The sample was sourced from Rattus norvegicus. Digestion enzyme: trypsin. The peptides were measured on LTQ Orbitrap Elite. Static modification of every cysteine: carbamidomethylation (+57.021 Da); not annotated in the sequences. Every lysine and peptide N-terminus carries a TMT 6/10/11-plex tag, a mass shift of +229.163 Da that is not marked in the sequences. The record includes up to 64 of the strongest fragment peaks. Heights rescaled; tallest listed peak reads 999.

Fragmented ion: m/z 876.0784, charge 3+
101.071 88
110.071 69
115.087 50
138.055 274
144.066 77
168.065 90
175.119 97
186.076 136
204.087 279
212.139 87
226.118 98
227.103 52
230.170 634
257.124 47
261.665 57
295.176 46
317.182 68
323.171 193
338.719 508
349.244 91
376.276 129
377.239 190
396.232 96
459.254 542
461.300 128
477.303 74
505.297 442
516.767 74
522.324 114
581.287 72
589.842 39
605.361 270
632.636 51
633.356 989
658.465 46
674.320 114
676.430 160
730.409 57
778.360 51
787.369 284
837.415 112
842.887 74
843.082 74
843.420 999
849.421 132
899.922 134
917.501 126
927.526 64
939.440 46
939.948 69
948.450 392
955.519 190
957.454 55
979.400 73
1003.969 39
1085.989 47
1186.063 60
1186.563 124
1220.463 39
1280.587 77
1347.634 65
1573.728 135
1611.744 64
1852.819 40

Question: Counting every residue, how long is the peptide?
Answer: Number of residues: 19.

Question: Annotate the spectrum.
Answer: y1 (376.276) | y4 (676.430) | y4++ (338.719) | y5++ (396.232) | b1 (377.239) | b2 (505.297) | b3 (633.356) | b4 (730.409) | b6 (955.519) | b12 (1611.744) | y7-H3PO4 (917.501) | y7-H3PO4++ (459.254) | y8-H3PO4++ (516.767) | y9-H3PO4++ (581.287) | y11-H3PO4 (1347.634) | y11-H3PO4++ (674.320) | y13-H3PO4 (1573.728) | y13-H3PO4++ (787.369) | y15-H3PO4++ (899.922) | y16-H3PO4++ (948.450) | b15-H3PO4 (1852.819) | a1 (349.244) | a2 (477.303) | a3 (605.361) | a6 (927.526) | precursor-H3PO4+++ (843.420) | QP internal (226.118) | PE internal (227.103) | QQ internal (257.124) | QPP internal (323.171) | imm Q (101.071) | whole tag (230.170)

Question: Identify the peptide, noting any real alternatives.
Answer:
#1 FQQPPQPEGEEDGS[+79.9663]DGSRK	99%

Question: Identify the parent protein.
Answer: tRNA (cytosine(34)-C(5))-methyltransferase (Nsun2, D4A3S8), residues 35 to 53.